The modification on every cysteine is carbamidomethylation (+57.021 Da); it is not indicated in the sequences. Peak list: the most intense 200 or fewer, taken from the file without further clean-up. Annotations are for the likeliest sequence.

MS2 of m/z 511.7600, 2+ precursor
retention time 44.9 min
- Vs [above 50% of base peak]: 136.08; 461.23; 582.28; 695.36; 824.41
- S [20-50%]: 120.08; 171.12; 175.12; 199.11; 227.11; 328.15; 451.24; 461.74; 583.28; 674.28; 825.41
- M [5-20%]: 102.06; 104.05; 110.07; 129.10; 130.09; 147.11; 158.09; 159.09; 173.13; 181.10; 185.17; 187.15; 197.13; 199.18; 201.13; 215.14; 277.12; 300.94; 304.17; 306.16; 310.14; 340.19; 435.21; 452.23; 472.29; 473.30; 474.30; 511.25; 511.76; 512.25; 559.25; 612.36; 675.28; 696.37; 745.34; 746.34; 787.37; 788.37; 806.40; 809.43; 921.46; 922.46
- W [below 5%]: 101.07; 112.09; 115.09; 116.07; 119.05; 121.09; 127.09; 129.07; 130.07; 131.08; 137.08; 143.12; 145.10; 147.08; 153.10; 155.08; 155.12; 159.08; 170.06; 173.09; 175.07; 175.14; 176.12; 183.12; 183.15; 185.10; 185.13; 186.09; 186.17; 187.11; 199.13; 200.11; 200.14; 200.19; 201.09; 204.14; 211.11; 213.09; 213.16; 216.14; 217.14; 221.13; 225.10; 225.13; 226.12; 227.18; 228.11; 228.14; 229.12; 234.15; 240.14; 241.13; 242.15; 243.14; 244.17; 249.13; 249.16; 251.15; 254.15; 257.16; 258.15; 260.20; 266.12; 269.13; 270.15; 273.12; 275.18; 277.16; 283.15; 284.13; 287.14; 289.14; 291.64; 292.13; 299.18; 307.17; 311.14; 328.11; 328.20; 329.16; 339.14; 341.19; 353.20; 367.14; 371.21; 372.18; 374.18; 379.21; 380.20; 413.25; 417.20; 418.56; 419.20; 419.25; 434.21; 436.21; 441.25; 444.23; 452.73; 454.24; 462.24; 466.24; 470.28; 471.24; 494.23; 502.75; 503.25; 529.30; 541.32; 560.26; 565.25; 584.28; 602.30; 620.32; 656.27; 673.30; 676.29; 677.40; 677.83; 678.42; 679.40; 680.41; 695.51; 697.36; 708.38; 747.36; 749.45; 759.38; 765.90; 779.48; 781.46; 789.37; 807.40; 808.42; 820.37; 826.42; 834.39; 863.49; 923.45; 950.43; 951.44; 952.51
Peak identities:
mz,ion
582.28,y4
695.36,y5
461.23,y7++
824.41,y6
199.11,b2
227.11,int(PE)
175.12,y1
171.12,a2
583.28,y4 13C
120.08,immonium F
451.24,y3
328.15,b3
825.41,y6 13C
461.74,y7++ 13C
696.37,y5 13C
921.46,y7
215.14,int(EI-CO)
102.06,immonium E
340.19,int(PEI)
452.23,y7-H2O++
922.46,y7 13C
511.76,prec++
806.40,y6-H2O
104.05,immonium M
304.17,y2
310.14,b3-H2O
158.09,y1-NH3
277.12,int(FE)
181.10,b2-H2O
291.64,y4++
502.75,prec-H2O++
565.25,y4-NH3
462.24,y7++ 13C2
434.21,y3-NH3
243.14,int(EI)
112.09,immonium R-NH3
121.09,immonium F 13C
228.11,int(PE) 13C
200.11,b2 13C
329.16,b3 13C
216.14,int(EI-CO) 13C
287.14,y2-NH3
311.14,b3-H2O 13C
503.25,prec-H2O++ 13C
176.12,y1 13C
225.13,int(EI-H2O)
374.18,int(EIM)
471.24,int(PEIM)
Best match: TPEIMFER
Probability correct: 0.99
PTMs: none; Molecular formula: C45H71N11O14S; Mass error: +14.8 ppm; Explained intensity: 54%; Cleavages seen: 7 of 7; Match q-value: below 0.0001; From protein: Ribosome-binding factor A (rbfA, A0A2R8A0H9); Location: 88-95; Protein's organism: Carnobacterium divergens; Precursor neutral mass: 1021.505 Da

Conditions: Conditions of this sample: material: bacterial cells; medium: meat simulation medium; time: exponential growth phase. Digested with trypsin. Recorded with HCD fragmentation (instrument: Q Exactive HF-X).